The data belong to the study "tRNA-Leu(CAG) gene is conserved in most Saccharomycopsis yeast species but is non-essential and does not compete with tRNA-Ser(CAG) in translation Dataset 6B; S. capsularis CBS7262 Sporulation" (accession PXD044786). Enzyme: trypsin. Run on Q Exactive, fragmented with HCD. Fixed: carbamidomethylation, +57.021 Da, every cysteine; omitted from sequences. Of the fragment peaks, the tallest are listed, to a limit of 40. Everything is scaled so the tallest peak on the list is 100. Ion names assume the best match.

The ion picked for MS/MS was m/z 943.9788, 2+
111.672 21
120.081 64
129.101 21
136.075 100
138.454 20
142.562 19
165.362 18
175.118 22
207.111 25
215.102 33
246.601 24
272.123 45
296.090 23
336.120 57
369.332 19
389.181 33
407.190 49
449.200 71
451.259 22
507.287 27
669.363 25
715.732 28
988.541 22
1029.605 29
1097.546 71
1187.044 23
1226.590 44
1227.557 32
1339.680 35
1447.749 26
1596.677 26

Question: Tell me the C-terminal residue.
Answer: Arginine (R).

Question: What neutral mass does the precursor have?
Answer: It is 1885.943 Da, since (m/z − 1.00728) × 2 gives that value.

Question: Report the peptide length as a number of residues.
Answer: Number of residues: 16.

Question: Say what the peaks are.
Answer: {"120.081": "F immonium", "136.075": "Y immonium", "175.118": "y1", "215.102": "b2", "272.123": "b3", "449.200": "int(DGYI)", "451.259": "y3", "669.363": "y5", "1097.546": "y9", "1226.590": "y10", "1339.680": "y11"}

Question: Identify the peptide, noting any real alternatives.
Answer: VDGYILEGEELAFYLR (high)

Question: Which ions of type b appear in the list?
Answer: b2 and b3.